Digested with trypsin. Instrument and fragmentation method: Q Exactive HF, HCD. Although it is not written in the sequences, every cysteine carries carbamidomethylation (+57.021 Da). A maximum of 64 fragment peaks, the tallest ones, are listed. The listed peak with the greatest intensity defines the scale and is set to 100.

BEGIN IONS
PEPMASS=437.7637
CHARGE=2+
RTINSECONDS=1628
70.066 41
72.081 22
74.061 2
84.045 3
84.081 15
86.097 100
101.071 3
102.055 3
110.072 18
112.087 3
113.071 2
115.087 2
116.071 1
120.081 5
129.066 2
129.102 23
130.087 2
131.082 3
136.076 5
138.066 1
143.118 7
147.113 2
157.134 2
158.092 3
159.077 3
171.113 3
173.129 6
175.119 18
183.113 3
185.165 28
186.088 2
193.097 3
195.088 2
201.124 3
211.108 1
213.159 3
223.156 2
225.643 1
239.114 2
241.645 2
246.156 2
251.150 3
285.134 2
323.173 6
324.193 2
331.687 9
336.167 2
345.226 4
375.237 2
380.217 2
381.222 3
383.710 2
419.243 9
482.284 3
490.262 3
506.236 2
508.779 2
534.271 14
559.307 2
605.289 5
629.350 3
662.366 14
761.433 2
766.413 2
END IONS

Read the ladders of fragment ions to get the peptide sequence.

Precursor: m/z 437.7637; charge: 2+; neutral mass: 873.513 Da.

y series, read from the C-terminus, starting from water plus a proton (19.018):
y1 175.119: +156.101 = R
y3 419.243: +244.124 = a gap (could be F + P, or L/I + M, in either order)
y4 534.271: +115.028 = D
y5 662.366: +128.095 = K
y6 761.433: +99.067 = V
From: last y ion; to: whole peptide (MH+); difference: 113.09 = L/I

These singly charged ions give only part of the sequence: LVKD[244.124 Da]R. Each L may be isoleucine.

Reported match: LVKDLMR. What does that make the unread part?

244.124 Da is LM, whose residues add up to 244.125.
Its calculated mass is 873.511 Da, and the precursor gives 873.513.

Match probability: 95%
Labelled peaks: 72.081 [imm. V], 84.081 [imm. K-NH3], 86.097 [imm. L/I], 112.087 [imm. R-NH3], 158.092 [y1-NH3], 175.119 [y1], 185.165 [a2], 213.159 [b2], 323.173 [y5-NH3++], 331.687 [y5++], 381.222 [y6++], 419.243 [y3], 534.271 [y4], 662.366 [y5], 761.433 [y6]